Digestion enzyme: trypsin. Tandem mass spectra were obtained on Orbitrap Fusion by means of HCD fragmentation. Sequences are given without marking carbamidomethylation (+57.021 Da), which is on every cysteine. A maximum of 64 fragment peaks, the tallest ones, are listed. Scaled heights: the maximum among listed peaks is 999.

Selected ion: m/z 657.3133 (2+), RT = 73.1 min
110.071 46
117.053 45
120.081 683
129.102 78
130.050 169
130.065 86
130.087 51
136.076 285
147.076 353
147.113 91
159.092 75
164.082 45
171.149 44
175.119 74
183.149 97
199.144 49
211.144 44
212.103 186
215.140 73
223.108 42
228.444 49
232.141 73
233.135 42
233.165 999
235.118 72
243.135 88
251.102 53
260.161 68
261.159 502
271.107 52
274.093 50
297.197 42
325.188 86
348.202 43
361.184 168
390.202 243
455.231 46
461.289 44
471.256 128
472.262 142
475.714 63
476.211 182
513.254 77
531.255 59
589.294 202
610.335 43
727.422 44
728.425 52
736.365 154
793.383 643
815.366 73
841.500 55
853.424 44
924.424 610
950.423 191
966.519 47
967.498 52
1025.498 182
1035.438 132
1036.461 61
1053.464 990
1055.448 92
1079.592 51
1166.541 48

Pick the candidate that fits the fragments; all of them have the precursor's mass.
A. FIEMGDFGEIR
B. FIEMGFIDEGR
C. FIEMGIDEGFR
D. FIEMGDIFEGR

FIEMGFIDEGR, option B. Tally of matched b and y ions: 8 for A, 12 for B, 8 for C and 10 for D.

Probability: 99%
Peak labels:
mz,ion
120.081,imm F
175.119,y1
215.140,IE-CO internal
232.141,y2
233.165,a2
243.135,IE internal
261.159,b2
361.184,y3
390.202,b3
476.211,y4
589.294,y5
736.365,y6
793.383,y7
924.424,y8
1053.464,y9
1166.541,y10